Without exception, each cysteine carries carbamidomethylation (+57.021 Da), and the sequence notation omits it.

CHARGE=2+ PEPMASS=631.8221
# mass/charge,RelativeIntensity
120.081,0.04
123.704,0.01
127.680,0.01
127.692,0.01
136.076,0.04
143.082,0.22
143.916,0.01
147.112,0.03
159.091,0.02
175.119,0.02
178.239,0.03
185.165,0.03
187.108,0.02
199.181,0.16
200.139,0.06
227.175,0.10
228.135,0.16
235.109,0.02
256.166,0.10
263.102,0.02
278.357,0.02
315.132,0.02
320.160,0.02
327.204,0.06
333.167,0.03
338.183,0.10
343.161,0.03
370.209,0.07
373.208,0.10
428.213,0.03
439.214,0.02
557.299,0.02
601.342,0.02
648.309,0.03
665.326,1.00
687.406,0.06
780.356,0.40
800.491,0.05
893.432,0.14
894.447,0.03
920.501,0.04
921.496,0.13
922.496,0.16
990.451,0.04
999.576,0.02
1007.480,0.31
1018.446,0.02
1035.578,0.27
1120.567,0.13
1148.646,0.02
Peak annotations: 175.119 (y1 +R) | 338.183 (y2 +Y) | 665.326 (y5 +PTE) | 333.167 (y5^2) | 780.356 (y6 +D) | 893.432 (y7 +I) | 1007.480 (y8 +N) | 1120.567 (y9 +L) | 143.082 (b1 +[Carbamyl]-V) | 256.166 (b2 +L) | 370.209 (b3 +N) | 990.451 (y8-NH3) | 200.139 (int LN-CO) | 228.135 (int LN) | 343.161 (int NID) | 136.076 (Imm-Y)
Candidate: [Carbamyl]-VLNIDPTEYR (very likely)
PTMs: carbamylation on the N-terminus | Elemental formula: C55H87N15O19

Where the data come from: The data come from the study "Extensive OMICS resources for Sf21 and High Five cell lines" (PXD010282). The study's record names Spodoptera frugiperda and Trichoplusia ni. Recorded for this sample: strain: High Five; material: cells; extract: tryptic peptides, high pH reversed-phase prefractionated; method: MaxQuant Andromeda peak list, HCD FTMS. Proteolysis was carried out with trypsin. Note that fragments of known charge are reported as if singly charged.